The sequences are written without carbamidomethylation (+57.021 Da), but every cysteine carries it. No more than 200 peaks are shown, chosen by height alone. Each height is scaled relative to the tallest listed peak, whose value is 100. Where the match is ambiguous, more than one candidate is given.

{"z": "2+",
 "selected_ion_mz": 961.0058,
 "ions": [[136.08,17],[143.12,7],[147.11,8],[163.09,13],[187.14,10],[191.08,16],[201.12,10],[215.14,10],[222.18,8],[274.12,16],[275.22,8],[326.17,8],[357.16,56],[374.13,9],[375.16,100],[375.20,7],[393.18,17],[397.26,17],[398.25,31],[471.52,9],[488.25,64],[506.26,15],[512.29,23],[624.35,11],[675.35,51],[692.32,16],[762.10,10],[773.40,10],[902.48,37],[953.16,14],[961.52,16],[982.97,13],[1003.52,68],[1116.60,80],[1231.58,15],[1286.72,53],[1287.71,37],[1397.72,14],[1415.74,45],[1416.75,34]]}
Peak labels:
147.11	y1 +K
397.26	y3 +HL
512.29	y4 +D
675.35	y5 +Y
902.48	y7 +NI
1003.52	y8 +T
1116.60	y9 +L
1286.72	y11 +GL
1415.74	y12 +E
191.08	b1 +(+43.01)-F
393.18	b3 +TT
506.26	b4 +L
692.32	b6 +EG
274.12	b2-18
375.16	b3-18
488.25	b4-18
163.09	a1
187.14	internal TL-28
215.14	internal TL
136.08	Imm-Y
Proposed sequence: (+43.01)-FTTLEGLLTNIYDHLK
Assignment confidence: high
Other candidates: nothing close
Modified residues: carbamylation on the N-terminus; Elemental formula: C88H137N21O27; Theoretical neutral mass: 1919.9993 Da; Bond coverage: 12 of 15; Order not shown by the fragments: N10-I11, H14-L15

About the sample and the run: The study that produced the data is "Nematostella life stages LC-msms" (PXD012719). organism=Nematostella vectensis. enzyme=trypsin. Measurements were performed with Q Exactive as the instrument. These are deconvoluted peaks, so an ion of higher charge, the precursor included, can appear at its 1+ m/z.